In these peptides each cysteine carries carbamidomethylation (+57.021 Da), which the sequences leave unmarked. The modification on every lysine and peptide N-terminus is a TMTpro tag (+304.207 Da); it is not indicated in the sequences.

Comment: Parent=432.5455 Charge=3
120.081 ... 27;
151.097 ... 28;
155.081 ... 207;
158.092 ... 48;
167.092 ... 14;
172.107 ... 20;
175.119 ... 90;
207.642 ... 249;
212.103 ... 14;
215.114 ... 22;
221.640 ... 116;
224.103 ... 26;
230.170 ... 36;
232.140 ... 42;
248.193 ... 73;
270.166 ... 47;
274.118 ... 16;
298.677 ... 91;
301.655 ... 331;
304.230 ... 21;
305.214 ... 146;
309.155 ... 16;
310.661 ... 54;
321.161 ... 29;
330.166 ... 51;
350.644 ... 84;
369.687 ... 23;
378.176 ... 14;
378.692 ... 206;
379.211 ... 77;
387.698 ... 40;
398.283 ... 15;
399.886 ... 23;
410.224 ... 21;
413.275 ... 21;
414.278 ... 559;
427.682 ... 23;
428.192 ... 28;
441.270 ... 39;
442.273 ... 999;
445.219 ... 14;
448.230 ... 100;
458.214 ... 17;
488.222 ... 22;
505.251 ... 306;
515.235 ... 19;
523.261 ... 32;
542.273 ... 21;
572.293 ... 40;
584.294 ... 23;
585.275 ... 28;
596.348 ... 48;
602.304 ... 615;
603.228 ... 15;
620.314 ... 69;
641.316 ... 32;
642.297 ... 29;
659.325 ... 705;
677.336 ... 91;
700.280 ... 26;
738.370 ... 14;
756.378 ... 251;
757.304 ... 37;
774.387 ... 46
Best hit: HPGPGS[Phospho]FGR
Assignment confidence: 99%
Close rivals: none
Modifications: phosphorylation on S6; Theoretical neutral mass: 1294.6144 Da; Precursor mass error: +0.2 ppm; Share of listed intensity explained: 81%; Backbone bonds with an ion: 7 of 8; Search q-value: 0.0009; Protein: Ephrin-B3 (EFNB3, Q15768); Residues: 263-271; Species: Homo sapiens; Measured neutral mass: 1294.615 Da
Fragment annotation: imm(F) (120.081); internal-PG (155.081); y1-17 (158.092); y1 (175.119); internal-GPG (212.103); y2-17 (215.114); b1^2+ (221.640); y2 (232.140); b2^2+ (270.166); b3^2+ (298.677); y6-98^2+ (301.655); whole tag (305.214); internal-PGPG (309.155); y7-98^2+ (330.166); y6^2+ (350.644); y8-98^2+ (378.692); y3 (379.211); prec-98^3+ (399.886); b6-98^2+ (410.224); a1 (414.278); y8^2+ (427.682); b1 (442.273); y4-98 (448.230); y5-98 (505.251); b3 (596.348); y6-98 (602.304); y5 (603.228); y7-98 (659.325); y6 (700.280); y8-98 (756.378); y7 (757.304)

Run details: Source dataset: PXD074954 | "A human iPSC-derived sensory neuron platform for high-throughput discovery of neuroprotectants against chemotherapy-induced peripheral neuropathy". Species sampled: Homo sapiens. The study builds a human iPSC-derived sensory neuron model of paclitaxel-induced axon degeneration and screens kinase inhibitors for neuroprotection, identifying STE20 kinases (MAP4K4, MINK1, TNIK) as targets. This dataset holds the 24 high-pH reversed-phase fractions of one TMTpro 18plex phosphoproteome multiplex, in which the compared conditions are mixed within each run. Enzyme used for proteolysis: trypsin. Run on Orbitrap Ascend, fragmented with HCD.